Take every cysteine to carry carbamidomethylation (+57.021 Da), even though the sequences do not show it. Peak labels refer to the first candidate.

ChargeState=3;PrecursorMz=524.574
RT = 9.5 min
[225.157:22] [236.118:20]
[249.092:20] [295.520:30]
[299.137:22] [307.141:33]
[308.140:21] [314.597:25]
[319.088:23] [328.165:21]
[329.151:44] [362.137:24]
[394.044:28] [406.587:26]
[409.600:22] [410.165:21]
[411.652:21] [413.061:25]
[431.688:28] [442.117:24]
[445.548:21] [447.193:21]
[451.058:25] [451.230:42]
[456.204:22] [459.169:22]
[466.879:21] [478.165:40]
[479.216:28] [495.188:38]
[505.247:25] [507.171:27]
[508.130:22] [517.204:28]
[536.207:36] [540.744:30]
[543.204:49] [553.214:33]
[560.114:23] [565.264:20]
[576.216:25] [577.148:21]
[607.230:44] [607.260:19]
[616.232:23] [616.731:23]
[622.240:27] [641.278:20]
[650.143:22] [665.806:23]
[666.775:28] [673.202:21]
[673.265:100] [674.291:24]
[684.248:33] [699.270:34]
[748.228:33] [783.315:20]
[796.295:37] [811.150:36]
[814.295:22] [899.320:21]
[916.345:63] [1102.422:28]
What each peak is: y2 (307.141); y4 (536.207); y5 (673.265); y7 (916.345); y8 (1102.422); y9(2+) (616.232); y6-H2O (783.315); y7-NH3 (899.320); y8-NH3(2+) (543.204); y9-H2O(2+) (607.230); b2-NH3 (225.157); DQHN internal (495.188); y9(2+) isotope (616.731)
What it could be:
* LKVEWDQHNDCK [99%]
Molecular formula: C67H102N20O22S
Theoretical neutral mass: 1570.7198 Da
Share of listed intensity explained: 27%
Backbone bonds with an ion: 6 of 11
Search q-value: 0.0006
Observed mass: 1570.700 Da
Order not shown by the fragments: L1-V3, D6-Q7, N9-D10, C11-K12

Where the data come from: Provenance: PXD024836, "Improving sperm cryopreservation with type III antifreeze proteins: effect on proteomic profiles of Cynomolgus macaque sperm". The sample: organism: Macaca fascicularis; material: sperm. enzyme=trypsin. The mass spectrometer was timsTOF Pro.